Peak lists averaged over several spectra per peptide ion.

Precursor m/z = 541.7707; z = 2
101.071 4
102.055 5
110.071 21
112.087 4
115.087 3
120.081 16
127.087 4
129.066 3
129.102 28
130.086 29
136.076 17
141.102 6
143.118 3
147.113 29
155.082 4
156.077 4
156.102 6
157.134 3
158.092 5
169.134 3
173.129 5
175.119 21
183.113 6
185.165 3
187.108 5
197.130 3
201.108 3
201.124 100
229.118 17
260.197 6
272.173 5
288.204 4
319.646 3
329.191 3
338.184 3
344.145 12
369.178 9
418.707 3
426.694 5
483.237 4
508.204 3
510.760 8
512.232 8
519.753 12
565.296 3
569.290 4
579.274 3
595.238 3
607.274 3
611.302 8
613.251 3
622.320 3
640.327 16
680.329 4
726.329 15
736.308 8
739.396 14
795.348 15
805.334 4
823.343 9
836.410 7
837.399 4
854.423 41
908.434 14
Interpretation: DIDVAAESLK with a sodium ion in place of a proton (+21.982 Da) (unlocalised) (99%)
Source protein: 2-isopropylmalate synthase (leuA, P09151); Protein positions: 80-89; Taxon: Escherichia coli
Labelled peaks: a2 (201.12), y8 (854.42), y1 (147.11), y1-NH3 (130.09), y1-H2O (129.10), b2 (229.12), y6 (640.33), a8 (795.35), y7 (739.40), b3 (344.15), b8 (823.34), b7 (736.31), y8-H2O (836.41), y2 (260.20), y5 (569.29), b8-H2O (805.33), y8-NH3 (837.40), y6-H2O (622.32), y8-H2O(2+) (418.71)

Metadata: Species of origin: Escherichia coli. Spectra were acquired by HCD fragmentation.